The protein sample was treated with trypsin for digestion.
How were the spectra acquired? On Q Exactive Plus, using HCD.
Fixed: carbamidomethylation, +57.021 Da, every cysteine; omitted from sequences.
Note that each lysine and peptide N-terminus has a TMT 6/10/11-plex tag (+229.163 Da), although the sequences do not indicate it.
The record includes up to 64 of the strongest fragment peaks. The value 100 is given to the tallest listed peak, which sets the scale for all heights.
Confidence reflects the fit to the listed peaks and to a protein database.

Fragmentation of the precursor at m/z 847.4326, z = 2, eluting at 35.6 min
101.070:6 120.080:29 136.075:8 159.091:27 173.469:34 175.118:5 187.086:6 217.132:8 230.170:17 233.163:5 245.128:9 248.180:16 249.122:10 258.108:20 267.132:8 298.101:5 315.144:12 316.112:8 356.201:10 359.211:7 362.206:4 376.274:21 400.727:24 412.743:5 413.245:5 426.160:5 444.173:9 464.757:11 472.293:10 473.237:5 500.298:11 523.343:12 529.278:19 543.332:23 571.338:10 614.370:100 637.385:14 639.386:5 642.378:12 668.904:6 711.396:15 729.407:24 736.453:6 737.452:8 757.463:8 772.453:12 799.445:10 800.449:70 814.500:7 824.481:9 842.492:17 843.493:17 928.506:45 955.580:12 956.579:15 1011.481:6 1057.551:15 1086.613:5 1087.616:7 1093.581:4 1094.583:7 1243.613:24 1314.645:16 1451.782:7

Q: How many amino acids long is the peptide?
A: 13 amino acid residues.

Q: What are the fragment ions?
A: 101.07: Imm-Q; 120.08: Imm-F; 159.09: Imm-W; 230.17: whole tag; 249.12: y2-H2O; 258.11: QE internal; 267.13: y2; 298.10: EAD-H2O internal; 315.14: WQ internal; 316.11: EAD internal; 359.21: b1; 362.21: y3-H2O; 444.17: QEAD internal; 472.29: b2; 543.33: b3; 614.37: b4; 772.45: a5; 800.45: b5; 928.51: b6; 1057.55: b7; 1243.61: b9; 1314.65: b10

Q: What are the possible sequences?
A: EIAAWQEADALFT
Probability correct: 0.99
Next best: none
Likely interfering peptide: AAGAAASLIMPFLDNQVNFK (3+), giving 376.27: y1; 500.30: b4; 523.34: y2; 571.34: b5; 637.39: y3; 642.38: b6; 729.41: b7; 736.45: y4; 842.49: b8; 955.58: b9; 1086.61: b10; 1093.58: y7